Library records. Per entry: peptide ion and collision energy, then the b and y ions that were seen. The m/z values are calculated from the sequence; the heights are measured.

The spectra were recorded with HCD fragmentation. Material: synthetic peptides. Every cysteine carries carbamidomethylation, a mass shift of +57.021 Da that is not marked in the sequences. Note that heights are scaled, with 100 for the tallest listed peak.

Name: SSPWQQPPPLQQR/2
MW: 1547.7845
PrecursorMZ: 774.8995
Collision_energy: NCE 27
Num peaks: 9
272.12 3 b3
418.24 4 y7++
586.26 8 b5
687.87 30 y11++
714.32 10 b6
738.43 9 y6
835.48 100 y7
963.54 14 y8
1091.60 8 y9

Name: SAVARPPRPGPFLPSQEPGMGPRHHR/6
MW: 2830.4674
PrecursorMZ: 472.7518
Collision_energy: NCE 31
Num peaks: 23
159.08 8 b2
175.12 17 y1
258.14 2 b3
312.18 3 y2
329.18 3 b4
348.85 19 y9+++
351.70 2 y5++
380.21 8 y6++
418.25 2 b8++
445.73 11 y7++
449.24 2 y3
474.24 23 y8++
485.28 4 b5
495.29 29 b10++
495.91 17 y13+++
522.77 100 y9++
587.29 16 y10++
617.35 88 b12++
651.32 11 y11++
673.89 50 b13++
694.83 24 y12++
765.93 5 b15++
829.96 2 b16++

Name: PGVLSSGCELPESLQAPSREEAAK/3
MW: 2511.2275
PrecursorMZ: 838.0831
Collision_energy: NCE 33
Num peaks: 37
147.11 15 y1
155.08 69 b2
218.15 12 y2
254.15 100 b3
289.19 10 y3
367.23 24 b4
418.23 6 y4
444.23 9 y8++
454.27 10 b5
479.75 5 y9++
541.30 3 b6
543.78 2 y10++
598.32 3 b7
600.32 2 y11++
643.84 8 y12++
756.89 44 y14++
758.35 3 b8
813.43 13 y15++
877.95 4 y16++
887.46 55 y8
957.96 9 y17++
958.50 40 y9
986.48 16 y18++
1000.48 29 b10
1029.99 18 y19++
1073.51 39 y20++
1086.55 23 y10
1130.05 17 y21++
1179.58 3 y22++
1199.64 10 y11
1208.09 6 y23++
1226.57 5 b12
1286.67 11 y12
1313.60 3 b13
1415.71 6 y13
1512.77 43 y14
1625.85 5 y15

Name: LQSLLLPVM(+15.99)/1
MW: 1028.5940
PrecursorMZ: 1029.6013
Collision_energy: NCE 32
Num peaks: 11
166.05 34 y1
242.15 16 b2
265.12 12 y2
329.18 23 b3
362.17 100 y3
442.27 27 b4
475.26 24 y4
555.35 19 b5
668.43 4 b6
765.49 1 b7
864.56 1 b8